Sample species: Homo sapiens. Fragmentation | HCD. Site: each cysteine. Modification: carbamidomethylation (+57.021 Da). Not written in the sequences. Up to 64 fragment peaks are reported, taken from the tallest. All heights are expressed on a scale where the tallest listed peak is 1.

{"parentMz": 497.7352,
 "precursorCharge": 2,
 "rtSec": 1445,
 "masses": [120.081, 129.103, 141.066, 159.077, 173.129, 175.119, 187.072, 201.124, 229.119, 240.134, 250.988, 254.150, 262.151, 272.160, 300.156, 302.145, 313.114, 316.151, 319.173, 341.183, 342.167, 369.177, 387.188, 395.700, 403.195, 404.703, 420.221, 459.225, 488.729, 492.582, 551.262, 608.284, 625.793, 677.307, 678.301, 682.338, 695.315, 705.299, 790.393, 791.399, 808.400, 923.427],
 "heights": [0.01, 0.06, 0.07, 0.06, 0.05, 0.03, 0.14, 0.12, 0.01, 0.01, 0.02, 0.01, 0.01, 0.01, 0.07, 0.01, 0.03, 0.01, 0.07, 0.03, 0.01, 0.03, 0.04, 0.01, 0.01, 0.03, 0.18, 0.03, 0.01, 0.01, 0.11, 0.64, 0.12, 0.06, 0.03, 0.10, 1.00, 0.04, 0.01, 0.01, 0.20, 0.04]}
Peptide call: ADLSGMTGSR
Match confidence: 99%
Other contenders: none in contention
Molecular formula: C38H67N13O16S
Precursor mass error: +0.9 ppm
Share of listed intensity explained: 84%
Cleavages seen: 9 of 9
Taxon: Homo sapiens
Stretches of unproven order: none
Interpreted peaks: 159.077 (a2), 173.129 (internal LS-CO), 175.119 (y1), 187.072 (b2), 201.124 (internal LS), 229.119 (internal DL), 262.151 (y2), 272.160 (a3), 300.156 (b3), 302.145 (y3-NH3), 316.151 (internal DLS), 319.173 (y3), 369.177 (b4-H2O), 387.188 (b4), 395.700 (y8-H2O++), 403.195 (y4-NH3), 404.703 (y8++), 420.221 (y4), 488.729 (precursor-H2O++), 551.262 (y5), 608.284 (y6), 677.307 (y7-H2O), 695.315 (y7), 790.393 (y8-H2O), 791.399 (y8-H2O M+1), 808.400 (y8), 923.427 (y9)